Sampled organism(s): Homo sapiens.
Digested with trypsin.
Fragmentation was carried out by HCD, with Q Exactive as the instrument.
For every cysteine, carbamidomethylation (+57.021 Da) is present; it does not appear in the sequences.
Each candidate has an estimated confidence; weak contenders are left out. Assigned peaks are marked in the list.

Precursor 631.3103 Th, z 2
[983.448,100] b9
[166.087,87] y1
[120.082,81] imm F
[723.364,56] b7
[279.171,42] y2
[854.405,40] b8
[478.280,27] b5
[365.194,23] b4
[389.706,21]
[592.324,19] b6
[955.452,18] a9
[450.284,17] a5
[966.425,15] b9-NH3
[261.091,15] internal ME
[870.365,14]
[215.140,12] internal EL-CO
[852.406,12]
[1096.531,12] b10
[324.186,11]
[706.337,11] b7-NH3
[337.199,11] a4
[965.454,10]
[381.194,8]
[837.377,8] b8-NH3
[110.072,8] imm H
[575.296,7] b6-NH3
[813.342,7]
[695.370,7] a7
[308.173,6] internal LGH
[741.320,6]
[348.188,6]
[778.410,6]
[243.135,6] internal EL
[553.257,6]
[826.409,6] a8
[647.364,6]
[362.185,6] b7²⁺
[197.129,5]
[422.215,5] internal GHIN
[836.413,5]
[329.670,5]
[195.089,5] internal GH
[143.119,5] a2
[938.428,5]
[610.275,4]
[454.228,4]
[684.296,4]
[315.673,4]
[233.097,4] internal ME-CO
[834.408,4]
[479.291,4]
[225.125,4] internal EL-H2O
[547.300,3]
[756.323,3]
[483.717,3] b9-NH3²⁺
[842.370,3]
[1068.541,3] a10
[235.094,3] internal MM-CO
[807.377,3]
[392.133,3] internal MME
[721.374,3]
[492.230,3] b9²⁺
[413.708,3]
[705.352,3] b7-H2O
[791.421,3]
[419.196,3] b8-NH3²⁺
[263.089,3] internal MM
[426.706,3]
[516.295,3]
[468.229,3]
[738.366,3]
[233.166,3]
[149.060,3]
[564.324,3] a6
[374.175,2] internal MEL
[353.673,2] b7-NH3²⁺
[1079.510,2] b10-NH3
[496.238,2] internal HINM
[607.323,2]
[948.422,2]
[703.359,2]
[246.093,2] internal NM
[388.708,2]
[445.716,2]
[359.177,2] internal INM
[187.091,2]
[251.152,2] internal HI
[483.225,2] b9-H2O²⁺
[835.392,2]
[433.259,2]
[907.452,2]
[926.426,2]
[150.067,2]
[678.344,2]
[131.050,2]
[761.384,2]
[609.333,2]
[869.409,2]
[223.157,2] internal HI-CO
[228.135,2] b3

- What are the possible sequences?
  GLGHINMMELF (confidence 99%)

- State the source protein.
  Phosphoenolpyruvate carboxykinase, cytosolic [GTP] (PCK1, P35558), residues 568 to 578.

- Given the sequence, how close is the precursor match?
  Against the calculated m/z of 631.3070, the error is +5.2 ppm.